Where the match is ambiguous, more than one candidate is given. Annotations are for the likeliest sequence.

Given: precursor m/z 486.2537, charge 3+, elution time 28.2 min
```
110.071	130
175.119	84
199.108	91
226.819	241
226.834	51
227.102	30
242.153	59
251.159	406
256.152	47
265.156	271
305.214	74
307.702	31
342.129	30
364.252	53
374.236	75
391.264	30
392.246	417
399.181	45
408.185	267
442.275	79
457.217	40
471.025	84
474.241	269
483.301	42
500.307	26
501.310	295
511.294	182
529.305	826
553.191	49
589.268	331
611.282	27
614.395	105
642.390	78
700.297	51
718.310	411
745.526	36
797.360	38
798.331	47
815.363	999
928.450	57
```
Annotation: imm. H at 110.071, y1 at 175.119, int(PE-CO) at 199.108, int(PE) at 227.102, b2-H2O^2+ at 256.152, b2^2+ at 265.156, intact tag at 305.214, int(PED) at 342.129, a1 at 364.252, b1 at 392.246, y7-H2O^2+ at 399.181, y7^2+ at 408.185, y4-NH3 at 457.217, y4 at 474.241, a2 at 501.310, b2-H2O at 511.294, b2 at 529.305, y5 at 589.268, a3 at 614.395, b3 at 642.390, y6-H2O at 700.297, y6 at 718.310, y7-H2O at 797.360, y7-NH3 at 798.331, y7 at 815.363, y8 at 928.450
ID: [TMTpro]-SHLPEDNNAR (near certain, 99%)
Matched intensity: 81%; Cleavages seen: 7 of 9; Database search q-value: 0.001; Cleavage: one end was not made by the enzyme

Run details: Peptides were generated by digestion with trypsin. What were the spectra measured on? Orbitrap Fusion Lumos.